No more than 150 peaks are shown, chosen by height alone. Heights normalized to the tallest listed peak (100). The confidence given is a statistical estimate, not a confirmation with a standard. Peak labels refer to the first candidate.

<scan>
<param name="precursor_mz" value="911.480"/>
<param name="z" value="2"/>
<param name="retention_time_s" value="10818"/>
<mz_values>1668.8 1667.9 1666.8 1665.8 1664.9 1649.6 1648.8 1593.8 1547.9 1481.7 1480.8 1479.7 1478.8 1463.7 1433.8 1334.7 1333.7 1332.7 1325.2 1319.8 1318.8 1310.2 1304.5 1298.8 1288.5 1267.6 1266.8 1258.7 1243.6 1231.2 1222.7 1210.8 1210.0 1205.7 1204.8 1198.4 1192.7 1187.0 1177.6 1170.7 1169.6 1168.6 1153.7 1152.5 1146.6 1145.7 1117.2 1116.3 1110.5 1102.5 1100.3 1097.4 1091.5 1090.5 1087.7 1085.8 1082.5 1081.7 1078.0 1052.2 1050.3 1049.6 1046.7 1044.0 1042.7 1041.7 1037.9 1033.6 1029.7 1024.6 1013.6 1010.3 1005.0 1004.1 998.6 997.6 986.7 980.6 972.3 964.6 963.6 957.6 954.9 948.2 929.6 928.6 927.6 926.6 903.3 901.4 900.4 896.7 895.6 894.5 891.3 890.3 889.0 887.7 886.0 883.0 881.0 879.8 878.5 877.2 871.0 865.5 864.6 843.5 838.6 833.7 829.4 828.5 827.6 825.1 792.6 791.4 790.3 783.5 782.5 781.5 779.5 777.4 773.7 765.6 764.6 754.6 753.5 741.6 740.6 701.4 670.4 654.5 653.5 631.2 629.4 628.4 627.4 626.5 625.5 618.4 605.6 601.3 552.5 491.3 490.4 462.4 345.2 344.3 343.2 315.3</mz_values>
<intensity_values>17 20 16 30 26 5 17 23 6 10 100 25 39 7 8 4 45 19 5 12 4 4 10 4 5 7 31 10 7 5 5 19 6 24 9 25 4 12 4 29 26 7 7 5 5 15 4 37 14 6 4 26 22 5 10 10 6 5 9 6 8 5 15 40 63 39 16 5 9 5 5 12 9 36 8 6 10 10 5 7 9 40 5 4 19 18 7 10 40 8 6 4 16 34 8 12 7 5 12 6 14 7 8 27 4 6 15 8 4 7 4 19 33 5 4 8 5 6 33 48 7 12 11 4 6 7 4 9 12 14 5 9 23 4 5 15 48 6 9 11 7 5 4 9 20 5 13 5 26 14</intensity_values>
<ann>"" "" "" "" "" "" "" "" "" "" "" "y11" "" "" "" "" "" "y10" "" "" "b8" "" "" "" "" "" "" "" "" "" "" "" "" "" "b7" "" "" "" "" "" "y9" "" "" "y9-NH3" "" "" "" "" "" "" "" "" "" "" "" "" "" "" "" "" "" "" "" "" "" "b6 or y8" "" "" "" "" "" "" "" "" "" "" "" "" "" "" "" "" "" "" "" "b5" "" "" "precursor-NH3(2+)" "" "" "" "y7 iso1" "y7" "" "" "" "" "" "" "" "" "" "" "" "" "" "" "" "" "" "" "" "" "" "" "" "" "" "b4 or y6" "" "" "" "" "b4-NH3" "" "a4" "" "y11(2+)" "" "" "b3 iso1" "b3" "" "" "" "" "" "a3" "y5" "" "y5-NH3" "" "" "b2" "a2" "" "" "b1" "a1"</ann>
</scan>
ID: [TMT6plex]-IFYQFLYNNNTR (0.99)
Calculated mass: 1820.9413 Da | Backbone bonds with an ion: 6 of 11 | Organism: Homo sapiens | Residues the ladder does not order: Q4-F5, L6-Y7, N9-R12

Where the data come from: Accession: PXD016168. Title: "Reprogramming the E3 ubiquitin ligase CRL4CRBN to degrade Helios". This one is from Homo sapiens. Cleaved with trypsin. Run on Orbitrap Fusion Lumos, fragmented with CID. Fragment m/z values are accurate only to about 0.5.